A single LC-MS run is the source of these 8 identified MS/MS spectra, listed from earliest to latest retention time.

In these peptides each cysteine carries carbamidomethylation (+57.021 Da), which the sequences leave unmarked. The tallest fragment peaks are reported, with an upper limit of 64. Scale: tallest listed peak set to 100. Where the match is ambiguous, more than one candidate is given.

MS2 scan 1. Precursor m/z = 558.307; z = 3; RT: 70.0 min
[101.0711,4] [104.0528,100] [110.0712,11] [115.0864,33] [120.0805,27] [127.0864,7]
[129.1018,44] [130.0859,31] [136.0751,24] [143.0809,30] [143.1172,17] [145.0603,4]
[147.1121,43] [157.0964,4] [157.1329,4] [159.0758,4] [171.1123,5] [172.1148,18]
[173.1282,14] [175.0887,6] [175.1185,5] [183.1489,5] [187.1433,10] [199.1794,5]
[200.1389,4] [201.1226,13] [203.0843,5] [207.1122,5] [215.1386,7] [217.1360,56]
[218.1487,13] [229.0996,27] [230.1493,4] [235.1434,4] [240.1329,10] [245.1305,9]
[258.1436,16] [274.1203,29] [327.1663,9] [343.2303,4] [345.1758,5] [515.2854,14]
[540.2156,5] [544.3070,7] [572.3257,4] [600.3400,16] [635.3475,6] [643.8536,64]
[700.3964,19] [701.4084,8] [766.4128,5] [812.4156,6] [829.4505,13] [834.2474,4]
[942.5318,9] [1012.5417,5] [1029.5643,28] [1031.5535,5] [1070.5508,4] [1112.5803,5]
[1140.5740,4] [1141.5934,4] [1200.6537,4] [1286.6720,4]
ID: AAMISGISIERPTGAAK
Probability: 99%
Not ruled out: none
PTMs: none
Formula: C71H125N21O23S
Theoretical neutral mass: 1671.8978 Da
Bond coverage: 10 of 16
Order taken from the database: G6-I7, E10-R11, P12-A15
Fragment matches: [(104.0528, "imm. M"), (115.0864, "a2"), (129.1018, "y1-H2O"), (130.0859, "y1-NH3"), (143.0809, "b2"), (143.1172, "int(GI-CO)"), (145.0603, "int(SG)"), (147.1121, "y1"), (159.0758, "int(TG)"), (171.1123, "int(GI)"), (175.0887, "int(AM-CO)"), (200.1389, "y2-H2O"), (201.1226, "y2-NH3"), (203.0843, "int(AM)"), (217.1360, "int(MI-CO)"), (218.1487, "y2"), (240.1329, "int(ISG-H2O)"), (245.1305, "int(MI)"), (258.1436, "int(ISG)"), (274.1203, "b3"), (327.1663, "int(PTGA)"), (345.1758, "int(SGIS)"), (515.2854, "y10^2+"), (544.3070, "y6"), (600.3400, "y12^2+"), (643.8536, "y13^2+"), (812.4156, "y8-NH3"), (829.4505, "y8"), (942.5318, "y9"), (1012.5417, "y10-NH3"), (1029.5643, "y10"), (1112.5803, "b11-NH3")]

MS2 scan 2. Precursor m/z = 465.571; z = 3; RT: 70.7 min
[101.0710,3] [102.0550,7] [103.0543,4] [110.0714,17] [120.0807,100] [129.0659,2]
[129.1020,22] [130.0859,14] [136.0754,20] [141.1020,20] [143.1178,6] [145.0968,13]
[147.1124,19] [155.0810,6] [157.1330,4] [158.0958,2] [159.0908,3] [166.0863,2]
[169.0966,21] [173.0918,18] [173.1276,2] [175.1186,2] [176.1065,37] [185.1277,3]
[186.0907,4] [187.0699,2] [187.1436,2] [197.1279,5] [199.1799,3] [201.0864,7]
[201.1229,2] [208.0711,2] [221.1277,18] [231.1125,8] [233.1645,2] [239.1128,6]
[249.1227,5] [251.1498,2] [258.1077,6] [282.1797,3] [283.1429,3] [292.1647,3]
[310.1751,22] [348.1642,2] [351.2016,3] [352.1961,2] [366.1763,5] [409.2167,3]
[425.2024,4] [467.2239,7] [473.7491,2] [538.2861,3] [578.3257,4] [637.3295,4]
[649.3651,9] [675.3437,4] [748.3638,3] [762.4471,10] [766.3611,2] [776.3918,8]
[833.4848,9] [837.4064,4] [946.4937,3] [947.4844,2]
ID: FTAEGITHIDYK
Probability: 99%
Not ruled out: none
PTMs: none
Formula: C64H95N15O20
Theoretical neutral mass: 1393.6878 Da
Bond coverage: 8 of 11
Order taken from the database: F1-T2, A3-E4, G5-I6
Fragment matches: [(102.0550, "imm. E"), (110.0714, "imm. H"), (120.0807, "imm. F"), (129.1020, "y1-H2O"), (130.0859, "y1-NH3"), (136.0754, "imm. Y"), (145.0968, "int(TA-CO)"), (147.1124, "y1"), (155.0810, "int(TA-H2O)"), (173.0918, "int(TA)"), (187.0699, "int(EG)"), (201.0864, "int(AE)"), (221.1277, "a2"), (231.1125, "b2-H2O"), (239.1128, "int(TH)"), (249.1227, "b2"), (251.1498, "int(HI)"), (258.1077, "int(AEG)"), (292.1647, "a3"), (310.1751, "y2"), (352.1961, "int(ITH)"), (366.1763, "int(HID)"), (409.2167, "int(GITH)"), (425.2024, "y3"), (467.2239, "int(THID)"), (473.7491, "y8^2+"), (538.2861, "y4"), (675.3437, "y5"), (776.3918, "y6"), (946.4937, "y8")]

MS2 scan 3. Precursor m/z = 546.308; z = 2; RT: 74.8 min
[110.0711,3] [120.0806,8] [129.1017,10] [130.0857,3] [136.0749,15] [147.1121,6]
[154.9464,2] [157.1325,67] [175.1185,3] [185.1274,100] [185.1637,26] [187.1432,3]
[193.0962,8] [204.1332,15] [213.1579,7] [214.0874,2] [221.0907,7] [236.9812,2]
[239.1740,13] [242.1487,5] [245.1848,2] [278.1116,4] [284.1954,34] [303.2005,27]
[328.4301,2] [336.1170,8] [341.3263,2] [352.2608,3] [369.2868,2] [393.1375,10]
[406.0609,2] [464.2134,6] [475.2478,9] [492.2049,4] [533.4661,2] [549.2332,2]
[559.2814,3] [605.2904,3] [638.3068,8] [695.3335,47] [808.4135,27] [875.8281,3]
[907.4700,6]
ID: ALVIGYGDVGK
Probability: 99%
Not ruled out: none
PTMs: none
Formula: C50H82N12O15
Theoretical neutral mass: 1090.6023 Da
Bond coverage: 8 of 10
Order taken from the database: A1-L2, G7-D8
Fragment matches: [(129.1017, "y1-H2O"), (130.0857, "y1-NH3"), (136.0749, "imm. Y"), (147.1121, "y1"), (157.1325, "a2"), (185.1274, "b2"), (185.1637, "int(LV-CO)"), (193.0962, "int(GY-CO)"), (204.1332, "y2"), (213.1579, "int(LV)"), (221.0907, "int(GY)"), (278.1116, "int(GYG)"), (284.1954, "b3"), (303.2005, "y3"), (336.1170, "int(YGD)"), (393.1375, "int(GYGD)"), (475.2478, "y5"), (638.3068, "y6"), (695.3335, "y7"), (808.4135, "y8")]

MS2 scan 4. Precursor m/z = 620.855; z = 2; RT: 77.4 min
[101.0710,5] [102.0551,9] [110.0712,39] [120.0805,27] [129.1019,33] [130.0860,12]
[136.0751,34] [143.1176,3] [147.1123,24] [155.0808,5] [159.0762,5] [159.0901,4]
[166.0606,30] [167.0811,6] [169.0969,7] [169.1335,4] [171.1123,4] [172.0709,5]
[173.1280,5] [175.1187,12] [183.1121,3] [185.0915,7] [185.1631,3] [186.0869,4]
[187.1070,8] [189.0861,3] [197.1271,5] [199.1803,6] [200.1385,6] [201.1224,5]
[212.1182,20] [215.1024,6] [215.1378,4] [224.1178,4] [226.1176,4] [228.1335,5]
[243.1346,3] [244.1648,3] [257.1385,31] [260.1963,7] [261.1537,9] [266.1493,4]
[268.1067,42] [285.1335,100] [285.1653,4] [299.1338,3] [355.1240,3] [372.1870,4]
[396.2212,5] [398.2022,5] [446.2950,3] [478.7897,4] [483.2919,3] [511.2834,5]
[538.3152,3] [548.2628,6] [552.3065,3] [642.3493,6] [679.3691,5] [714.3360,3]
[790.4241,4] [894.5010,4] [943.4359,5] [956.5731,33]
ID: FHPSVNLSVLK
Probability: 90%
Not ruled out: none
PTMs: none
Formula: C58H93N15O15
Theoretical neutral mass: 1239.6976 Da
Bond coverage: 4 of 10
Order taken from the database: F1-H2, P3-L7, S8-V9
Fragment matches: [(110.0712, "imm. H"), (120.0805, "imm. F"), (129.1019, "y1-H2O"), (130.0860, "y1-NH3"), (147.1123, "y1"), (167.0811, "int(PS-H2O)"), (169.0969, "int(SV-H2O)"), (173.1280, "int(LS-CO)"), (183.1121, "int(LS-H2O)"), (185.0915, "int(PS)"), (187.1070, "int(SV)"), (200.1385, "int(NL-CO)"), (201.1224, "int(LS)"), (228.1335, "int(NL)"), (257.1385, "a2"), (260.1963, "y2"), (285.1335, "b2"), (398.2022, "int(PSVN)"), (446.2950, "y4"), (478.7897, "y9^2+"), (511.2834, "int(PSVNL)"), (538.3152, "y10-H2O^2+"), (956.5731, "y9")]

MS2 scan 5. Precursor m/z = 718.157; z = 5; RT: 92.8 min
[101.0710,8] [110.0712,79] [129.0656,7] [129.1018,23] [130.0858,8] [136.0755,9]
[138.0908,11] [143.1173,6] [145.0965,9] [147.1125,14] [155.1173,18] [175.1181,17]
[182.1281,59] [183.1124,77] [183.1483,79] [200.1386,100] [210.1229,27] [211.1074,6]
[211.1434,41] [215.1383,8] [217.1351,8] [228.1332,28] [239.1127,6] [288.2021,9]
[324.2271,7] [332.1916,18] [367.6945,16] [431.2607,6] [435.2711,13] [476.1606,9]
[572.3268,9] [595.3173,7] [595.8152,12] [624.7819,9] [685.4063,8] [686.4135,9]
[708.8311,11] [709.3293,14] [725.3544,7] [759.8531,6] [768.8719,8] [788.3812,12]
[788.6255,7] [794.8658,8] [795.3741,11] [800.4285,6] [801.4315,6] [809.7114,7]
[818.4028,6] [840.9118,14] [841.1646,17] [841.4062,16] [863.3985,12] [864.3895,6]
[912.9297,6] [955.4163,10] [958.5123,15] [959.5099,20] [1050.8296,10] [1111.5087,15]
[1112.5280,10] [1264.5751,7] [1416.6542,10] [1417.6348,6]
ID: QVPIITGDHVTADSGTGLVHTAPAHGVDDYMVGQK
Probability: 90%
Not ruled out: none
PTMs: none
Formula: C155H244N44O52S
Theoretical neutral mass: 3585.7522 Da
Bond coverage: 13 of 34
Order taken from the database: Q1-V2, P3-L18, T21-A22, P23-A24, G26-V27, Y30-M31
Fragment matches: [(101.0710, "a1"), (110.0712, "imm. H"), (129.1018, "y1-H2O"), (130.0858, "y1-NH3"), (136.0755, "imm. Y"), (138.0908, "y2^2+"), (147.1125, "y1"), (200.1386, "a2"), (210.1229, "b2-H2O"), (211.1074, "b2-NH3"), (228.1332, "b2"), (324.2271, "int(PII)"), (332.1916, "y3"), (431.2607, "y4"), (624.7819, "y11^2+"), (708.8311, "y13^2+"), (709.3293, "y13^2+ M+1"), (725.3544, "y6"), (788.3812, "b16-NH3^2+"), (794.8658, "y15^2+"), (795.3741, "y15^2+ M+1"), (863.3985, "y16^2+"), (912.9297, "y17^2+"), (955.4163, "y8"), (1111.5087, "y10"), (1416.6542, "y13")]

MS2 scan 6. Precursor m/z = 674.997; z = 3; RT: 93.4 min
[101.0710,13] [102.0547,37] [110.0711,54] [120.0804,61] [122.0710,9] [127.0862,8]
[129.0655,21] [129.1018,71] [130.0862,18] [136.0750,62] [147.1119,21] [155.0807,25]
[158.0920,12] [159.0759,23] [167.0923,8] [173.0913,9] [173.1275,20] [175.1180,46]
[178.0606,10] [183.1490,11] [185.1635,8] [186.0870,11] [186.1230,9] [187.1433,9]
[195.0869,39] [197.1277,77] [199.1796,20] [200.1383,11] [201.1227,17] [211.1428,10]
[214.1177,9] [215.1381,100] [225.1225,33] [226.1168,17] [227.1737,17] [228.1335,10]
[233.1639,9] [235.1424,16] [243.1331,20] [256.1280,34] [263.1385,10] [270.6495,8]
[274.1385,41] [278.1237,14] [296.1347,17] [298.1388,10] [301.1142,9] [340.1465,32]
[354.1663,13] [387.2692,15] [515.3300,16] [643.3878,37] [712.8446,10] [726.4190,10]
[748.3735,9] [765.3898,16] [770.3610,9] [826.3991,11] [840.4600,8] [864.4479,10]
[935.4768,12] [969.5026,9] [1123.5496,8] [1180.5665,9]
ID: EIELDDKFENM(ox)GAQLVR
Probability: 90%
Not ruled out: none
PTMs: oxidation on M11
Formula: C86H139N23O31S
Theoretical neutral mass: 2021.9728 Da
Bond coverage: 7 of 16
Order taken from the database: E1-I2, L4-K7, F8-M11, G12-A13, L15-V16
Fragment matches: [(101.0710, "imm. Q"), (102.0547, "a1"), (120.0804, "imm. F"), (158.0920, "y1-NH3"), (175.1180, "y1"), (215.1381, "a2"), (225.1225, "b2-H2O"), (243.1331, "b2"), (354.1663, "b3-H2O"), (387.2692, "y3"), (515.3300, "y4"), (643.3878, "y6"), (726.4190, "y7-CH4SO"), (826.3991, "y14^2+"), (840.4600, "y8-CH4SO"), (969.5026, "y9-CH4SO"), (1180.5665, "y10")]

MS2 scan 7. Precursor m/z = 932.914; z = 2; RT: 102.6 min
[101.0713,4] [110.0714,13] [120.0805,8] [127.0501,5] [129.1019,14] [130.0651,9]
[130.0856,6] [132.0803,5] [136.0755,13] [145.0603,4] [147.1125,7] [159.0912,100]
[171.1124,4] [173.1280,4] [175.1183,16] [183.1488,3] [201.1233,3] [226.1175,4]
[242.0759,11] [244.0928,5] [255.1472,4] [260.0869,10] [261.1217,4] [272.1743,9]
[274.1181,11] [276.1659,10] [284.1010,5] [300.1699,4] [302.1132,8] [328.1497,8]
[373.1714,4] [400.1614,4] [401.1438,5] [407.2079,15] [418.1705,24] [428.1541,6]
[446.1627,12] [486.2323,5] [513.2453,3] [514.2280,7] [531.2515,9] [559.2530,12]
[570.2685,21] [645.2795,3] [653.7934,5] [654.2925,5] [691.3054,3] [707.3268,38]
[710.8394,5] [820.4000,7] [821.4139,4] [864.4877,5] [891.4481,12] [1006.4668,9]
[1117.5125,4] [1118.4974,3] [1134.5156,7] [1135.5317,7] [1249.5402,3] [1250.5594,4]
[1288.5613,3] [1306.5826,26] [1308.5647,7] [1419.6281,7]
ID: GSDWLGDQDAIHYMTR
Probability: 99%
Not ruled out: none
PTMs: none
Formula: C80H117N23O27S
Theoretical neutral mass: 1863.8210 Da
Bond coverage: 11 of 15
Order taken from the database: G1-S2, G6-Q8, A10-I11
Fragment matches: [(101.0713, "imm. Q"), (110.0714, "imm. H"), (127.0501, "b2-H2O"), (136.0755, "imm. Y"), (145.0603, "b2"), (159.0912, "imm. W"), (171.1124, "int(LG)"), (175.1183, "y1"), (242.0759, "b3-H2O"), (244.0928, "int(DQ)"), (260.0869, "b3"), (272.1743, "int(WL-CO)"), (274.1181, "int(DW-CO)"), (276.1659, "y2"), (300.1699, "int(WL)"), (302.1132, "int(DW)"), (407.2079, "y3"), (418.1705, "a4"), (428.1541, "b4-H2O"), (446.1627, "b4"), (531.2515, "a5"), (559.2530, "b5"), (570.2685, "y4"), (645.2795, "y11-NH3^2+"), (653.7934, "y11^2+"), (654.2925, "y11^2+ M+1"), (707.3268, "y5"), (891.4481, "y7"), (1006.4668, "y8"), (1117.5125, "y9-NH3"), (1288.5613, "y11-H2O"), (1306.5826, "y11")]

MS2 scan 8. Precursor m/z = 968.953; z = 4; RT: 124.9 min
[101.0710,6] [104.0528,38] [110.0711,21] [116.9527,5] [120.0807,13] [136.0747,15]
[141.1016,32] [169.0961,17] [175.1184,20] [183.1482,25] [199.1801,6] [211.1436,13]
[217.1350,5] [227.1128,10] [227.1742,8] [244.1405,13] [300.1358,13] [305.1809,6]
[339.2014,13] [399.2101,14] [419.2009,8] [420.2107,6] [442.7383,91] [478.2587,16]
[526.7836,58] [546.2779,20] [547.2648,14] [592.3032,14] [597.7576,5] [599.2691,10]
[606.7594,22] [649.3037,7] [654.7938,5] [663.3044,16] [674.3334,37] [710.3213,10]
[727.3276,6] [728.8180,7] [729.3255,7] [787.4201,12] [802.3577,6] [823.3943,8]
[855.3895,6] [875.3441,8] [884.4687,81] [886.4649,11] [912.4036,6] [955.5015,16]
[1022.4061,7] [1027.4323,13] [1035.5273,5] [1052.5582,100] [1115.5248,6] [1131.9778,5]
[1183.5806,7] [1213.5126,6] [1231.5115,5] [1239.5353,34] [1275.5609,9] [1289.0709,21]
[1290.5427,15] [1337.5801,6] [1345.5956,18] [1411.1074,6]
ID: SRPEEQGAGDQGLMFGYATHETDVLMPAPIQFSHR
Probability: 99%
Not ruled out: none
PTMs: none
Formula: C168H254N48O54S2
Theoretical neutral mass: 3871.8046 Da
Bond coverage: 21 of 34
Order taken from the database: S1-R2, P3-E5, G7-A8, Q11-G12, G16-D23, S33-H34
Fragment matches: [(101.0710, "imm. Q"), (104.0528, "imm. M"), (110.0711, "imm. H"), (120.0807, "imm. F"), (136.0747, "imm. Y"), (141.1016, "int(PA-CO)"), (169.0961, "int(PA)"), (175.1184, "y1"), (183.1482, "int(PI-CO)"), (211.1436, "int(PI)"), (227.1128, "b2-NH3"), (244.1405, "b2"), (300.1358, "b5^2+"), (339.2014, "int(PIQ)"), (399.2101, "y3"), (419.2009, "b8-H2O^2+"), (442.7383, "y7^2+"), (478.2587, "y8^2+"), (526.7836, "y9^2+"), (546.2779, "y4"), (592.3032, "y10^2+"), (597.7576, "b12-H2O^2+"), (599.2691, "b5"), (606.7594, "b12^2+"), (654.7938, "b13-NH3^2+"), (663.3044, "b13^2+"), (674.3334, "y5"), (710.3213, "b6-NH3"), (727.3276, "b6"), (728.8180, "b14^2+"), (729.3255, "b14^2+ M+1"), (787.4201, "y6"), (802.3577, "b15^2+"), (855.3895, "b8"), (884.4687, "y7"), (912.4036, "b9"), (955.5015, "y8"), (1027.4323, "b10"), (1035.5273, "y9-NH3"), (1052.5582, "y9"), (1183.5806, "y10"), (1239.5353, "b23^2+"), (1289.0709, "b24^2+"), (1345.5956, "b25^2+"), (1411.1074, "b26^2+")]

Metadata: The proteins had been digested by trypsin. Acquisition details: instrument Q Exactive, fragmentation HCD.